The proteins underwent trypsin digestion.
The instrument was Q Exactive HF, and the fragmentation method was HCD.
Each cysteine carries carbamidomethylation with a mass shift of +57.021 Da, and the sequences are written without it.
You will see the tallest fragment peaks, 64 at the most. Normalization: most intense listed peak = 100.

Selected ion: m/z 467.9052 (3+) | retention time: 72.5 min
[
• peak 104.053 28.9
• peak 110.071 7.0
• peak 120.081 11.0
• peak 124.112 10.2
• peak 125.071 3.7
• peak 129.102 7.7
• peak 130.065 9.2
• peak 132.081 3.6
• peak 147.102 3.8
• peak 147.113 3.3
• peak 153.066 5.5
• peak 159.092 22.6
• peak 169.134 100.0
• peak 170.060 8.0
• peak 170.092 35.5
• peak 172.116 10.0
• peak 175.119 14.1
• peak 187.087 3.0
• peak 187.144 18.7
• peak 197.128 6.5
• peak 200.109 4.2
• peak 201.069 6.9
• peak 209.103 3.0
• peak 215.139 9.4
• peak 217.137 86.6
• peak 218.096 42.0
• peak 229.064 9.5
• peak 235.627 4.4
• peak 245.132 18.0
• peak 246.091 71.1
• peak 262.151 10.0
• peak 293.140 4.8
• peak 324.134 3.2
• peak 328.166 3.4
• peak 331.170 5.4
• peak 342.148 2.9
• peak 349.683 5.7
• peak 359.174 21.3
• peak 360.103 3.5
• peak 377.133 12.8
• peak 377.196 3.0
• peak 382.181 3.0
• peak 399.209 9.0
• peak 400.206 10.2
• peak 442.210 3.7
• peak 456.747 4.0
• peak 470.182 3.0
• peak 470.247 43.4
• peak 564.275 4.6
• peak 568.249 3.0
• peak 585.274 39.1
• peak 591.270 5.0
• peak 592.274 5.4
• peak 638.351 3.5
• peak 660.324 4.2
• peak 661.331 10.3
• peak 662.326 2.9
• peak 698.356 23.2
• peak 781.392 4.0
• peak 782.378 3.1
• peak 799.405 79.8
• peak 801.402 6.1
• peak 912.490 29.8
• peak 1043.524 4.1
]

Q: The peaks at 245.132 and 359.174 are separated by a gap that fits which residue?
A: The gap equals 114.042 and corresponds to asparagine (N), which has a residue mass of 114.043.

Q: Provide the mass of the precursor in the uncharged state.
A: From (m/z − 1.00728) × 3 we get 1400.694 Da.

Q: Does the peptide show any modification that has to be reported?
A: No, none.

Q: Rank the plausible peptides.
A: IMNMITIDAHSR (near certain, 99%)

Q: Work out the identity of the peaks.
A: [(104.053, "M immonium"), (110.071, "H immonium"), (175.119, "y1"), (187.144, "internal IT-CO"), (197.128, "internal IT-H2O"), (200.109, "y3 2+"), (209.103, "internal AH"), (215.139, "internal IT"), (217.137, "a2"), (218.096, "internal MN-CO"), (235.627, "y4 2+"), (245.132, "b2"), (246.091, "internal MN"), (262.151, "y2"), (293.140, "y5 2+"), (342.148, "b3-NH3"), (349.683, "y6 2+"), (359.174, "b3"), (377.133, "internal MNM"), (382.181, "y3-NH3"), (399.209, "y3"), (400.206, "y7 2+"), (456.747, "y8 2+"), (470.247, "y4"), (568.249, "y5-NH3"), (585.274, "y5"), (698.356, "y6"), (781.392, "y7-H2O"), (782.378, "y7-NH3"), (799.405, "y7"), (912.490, "y8"), (1043.524, "y9")]

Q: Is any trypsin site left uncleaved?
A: Zero missed sites.